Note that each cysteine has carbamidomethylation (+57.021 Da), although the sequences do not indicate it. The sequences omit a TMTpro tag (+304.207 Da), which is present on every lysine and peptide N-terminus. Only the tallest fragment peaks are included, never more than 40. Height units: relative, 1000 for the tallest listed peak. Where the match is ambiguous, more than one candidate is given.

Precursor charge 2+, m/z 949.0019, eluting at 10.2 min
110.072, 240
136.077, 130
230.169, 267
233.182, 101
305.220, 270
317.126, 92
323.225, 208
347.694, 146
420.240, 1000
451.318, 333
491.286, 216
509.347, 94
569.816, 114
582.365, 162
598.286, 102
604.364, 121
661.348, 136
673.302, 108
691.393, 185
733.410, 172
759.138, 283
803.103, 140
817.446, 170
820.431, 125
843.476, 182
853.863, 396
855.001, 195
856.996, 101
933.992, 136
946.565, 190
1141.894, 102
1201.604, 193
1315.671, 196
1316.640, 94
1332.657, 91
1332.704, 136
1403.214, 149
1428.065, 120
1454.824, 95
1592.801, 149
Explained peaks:
ion	m/z
y1 +K	451.318
y2 +M	582.365
y4 +FN	843.476
b1 +N(deam)	420.240
b2 +A	491.286
b3 +L	604.364
b4 +E	733.410
b5 +S	820.431
b8 +YAF	1201.604
b9 +N	1315.671
imm. Y	136.077
Putative IDs:
1) N(deam)ALESYAFNMK [99%]
Molecular formula: C73[13C]14H135N15[15N]4O25S | Monoisotopic mass: 1895.9948 Da | Share of listed intensity explained: 38% | Backbone bonds with an ion: 9 of 10 | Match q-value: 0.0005 | Neutral mass: 1895.989 Da | Order not fixed by the main ion series: Y6-A7

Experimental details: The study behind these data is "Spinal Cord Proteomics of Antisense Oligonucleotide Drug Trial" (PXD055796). Sample: Homo sapiens. For digestion, trypsin was used. Precursors were fragmented using HCD; instrument: Orbitrap Astral.